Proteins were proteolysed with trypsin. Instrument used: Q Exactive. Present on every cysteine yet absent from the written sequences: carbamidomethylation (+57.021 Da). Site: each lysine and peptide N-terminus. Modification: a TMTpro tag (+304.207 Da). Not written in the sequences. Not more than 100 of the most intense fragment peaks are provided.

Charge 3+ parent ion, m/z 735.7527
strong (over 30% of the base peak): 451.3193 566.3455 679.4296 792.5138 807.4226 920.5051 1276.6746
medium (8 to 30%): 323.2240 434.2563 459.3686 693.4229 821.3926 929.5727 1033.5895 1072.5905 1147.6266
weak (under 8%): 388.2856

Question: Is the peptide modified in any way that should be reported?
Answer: No, none.

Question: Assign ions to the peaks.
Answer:
ion	m/z
y(1) +K	451.3193
y(2) +D	566.3455
y(3) +L	679.4296
y(4) +L	792.5138
y(5) +H	929.5727
b(1) +E	434.2563
b(4) +IME	807.4226
b(5) +I	920.5051
b(6) +L	1033.5895
b(7) +N	1147.6266
b(8) +E	1276.6746

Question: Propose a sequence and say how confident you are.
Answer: EIMEILNEHLLDK
Confidence: 0.99

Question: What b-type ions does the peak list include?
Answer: b1, b4, b5, b6, b7 and b8.

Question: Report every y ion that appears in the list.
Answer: y1, y2, y3, y4 and y5.

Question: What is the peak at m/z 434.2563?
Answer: The m/z 434.2563 peak is b(1), meaning the first residue (E), charge 1+.

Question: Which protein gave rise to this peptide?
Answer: WASH complex subunit 4 (WASHC4, Q2M389), residues 663 to 675.